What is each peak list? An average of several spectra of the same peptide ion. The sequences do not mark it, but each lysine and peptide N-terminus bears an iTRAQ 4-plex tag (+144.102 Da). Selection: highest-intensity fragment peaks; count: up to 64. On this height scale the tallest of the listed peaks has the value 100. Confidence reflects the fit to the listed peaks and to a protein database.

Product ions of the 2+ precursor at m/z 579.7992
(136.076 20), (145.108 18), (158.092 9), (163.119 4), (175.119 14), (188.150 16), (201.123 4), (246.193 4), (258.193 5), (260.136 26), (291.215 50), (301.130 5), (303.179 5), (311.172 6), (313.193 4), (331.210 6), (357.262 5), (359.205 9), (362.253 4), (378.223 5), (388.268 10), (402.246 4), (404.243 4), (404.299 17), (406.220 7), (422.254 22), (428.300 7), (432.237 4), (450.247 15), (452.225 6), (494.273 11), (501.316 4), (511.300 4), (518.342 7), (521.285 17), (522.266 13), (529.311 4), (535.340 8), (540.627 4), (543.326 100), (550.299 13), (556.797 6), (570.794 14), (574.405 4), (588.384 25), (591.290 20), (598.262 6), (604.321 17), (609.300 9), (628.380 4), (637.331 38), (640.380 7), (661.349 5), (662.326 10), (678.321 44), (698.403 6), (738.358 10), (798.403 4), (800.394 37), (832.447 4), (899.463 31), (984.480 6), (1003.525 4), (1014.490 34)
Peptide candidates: {"DVYSFLDR": "99%"}
Mods: only the fixed ones | Monoisotopic mass: 1157.5839 Da | Cleavages seen: 5 of 7 | Order taken from the database: F5-D7
Identified fragments:
136.076	imm(Y)
145.108	cleaved tag
158.092	y1-NH3+
175.119	y1+
260.136	b1+
331.210	a2+
359.205	b2+
494.273	a3+
522.266	b3+
550.299	y4+
570.794	p-H2O++
591.290	b4-H2O+
609.300	b4+
637.331	y5+
738.358	b5-H2O+
800.394	y6+
899.463	y7+
984.480	b7+

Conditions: The sample was prepared from Plasmodium falciparum. Frag. method: HCD.